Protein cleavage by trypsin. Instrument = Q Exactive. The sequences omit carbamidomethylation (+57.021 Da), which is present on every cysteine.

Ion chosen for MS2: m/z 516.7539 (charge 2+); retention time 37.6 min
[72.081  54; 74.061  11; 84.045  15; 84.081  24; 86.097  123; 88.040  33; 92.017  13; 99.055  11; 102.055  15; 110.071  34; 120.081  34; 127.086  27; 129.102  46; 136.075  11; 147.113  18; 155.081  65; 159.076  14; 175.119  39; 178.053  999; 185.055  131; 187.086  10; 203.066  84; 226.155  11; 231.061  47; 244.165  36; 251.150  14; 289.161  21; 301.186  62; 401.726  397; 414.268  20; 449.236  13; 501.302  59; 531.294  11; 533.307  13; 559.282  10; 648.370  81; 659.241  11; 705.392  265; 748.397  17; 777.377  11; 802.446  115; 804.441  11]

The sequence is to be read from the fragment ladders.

Charge 2+ and m/z 516.7539 put the neutral mass of the precursor at 1031.493 Da.

y series, read from the C-terminus, beginning at water plus a proton (19.018):
y1 147.113: +128.095 = K
y2 244.165: +97.052 = P
y3 301.186: +57.021 = G
y4 414.268: +113.082 = L/I
y5 501.302: +87.034 = S
y6 648.370: +147.068 = F
y7 705.392: +57.022 = G
y8 802.446: +97.054 = P
Difference between MH+ and the last y ion: 230.05 = perhaps D + D

From these steps alone: <230.05>PGFSLGPK. I and L are not distinguished.

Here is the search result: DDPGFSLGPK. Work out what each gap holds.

230.05 = DD (calculated 230.054)
Whole peptide: calculated 1031.492 Da, measured 1031.493.

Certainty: very strong, 99%
Peak assignments:
84.081 imm(K-NH3)
86.097 imm(L/I)
88.040 a1
120.081 imm(F)
127.086 internal PG-CO
129.102 y1-H2O
147.113 y1
155.081 internal PG
203.066 a2
226.155 y2-H2O
231.061 b2
244.165 y2
301.186 y3
401.726 y8²⁺
414.268 y4
501.302 y5
559.282 internal PGFSLG
648.370 y6
705.392 y7
802.446 y8